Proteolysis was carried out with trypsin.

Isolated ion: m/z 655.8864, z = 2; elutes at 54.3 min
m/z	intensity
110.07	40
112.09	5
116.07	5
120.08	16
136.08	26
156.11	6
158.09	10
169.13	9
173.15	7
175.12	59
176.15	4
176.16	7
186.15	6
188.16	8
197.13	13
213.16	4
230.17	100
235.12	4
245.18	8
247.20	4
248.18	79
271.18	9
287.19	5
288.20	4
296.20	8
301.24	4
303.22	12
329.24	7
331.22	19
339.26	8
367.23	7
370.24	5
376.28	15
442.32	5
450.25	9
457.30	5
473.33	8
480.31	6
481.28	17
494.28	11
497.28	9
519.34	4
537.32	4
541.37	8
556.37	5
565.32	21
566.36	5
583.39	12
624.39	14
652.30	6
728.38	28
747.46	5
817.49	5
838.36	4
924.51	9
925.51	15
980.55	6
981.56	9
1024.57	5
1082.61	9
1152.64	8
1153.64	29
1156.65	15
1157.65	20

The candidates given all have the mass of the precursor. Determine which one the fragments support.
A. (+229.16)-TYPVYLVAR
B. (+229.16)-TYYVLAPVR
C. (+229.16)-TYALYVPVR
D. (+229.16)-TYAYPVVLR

Selected: D, (+229.16)-TYAYPVVLR.

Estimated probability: 0.99
Fragment matches: imm R-NH3 = 112.09, imm Y = 136.08, y1-NH3+ = 158.09, y1+ = 175.12, cleaved tag = 230.17, y2-NH3+ = 271.18, y2+ = 288.20, internal PVV = 296.20, a1+ = 303.22, b1+ = 331.22, y3-NH3+ = 370.24, b2+ = 494.28, a3+ = 537.32, b3+ = 565.32, y5-NH3+ = 566.36, y5+ = 583.39, b4+ = 728.38, y7+ = 817.49, b6+ = 924.51, y8+ = 980.55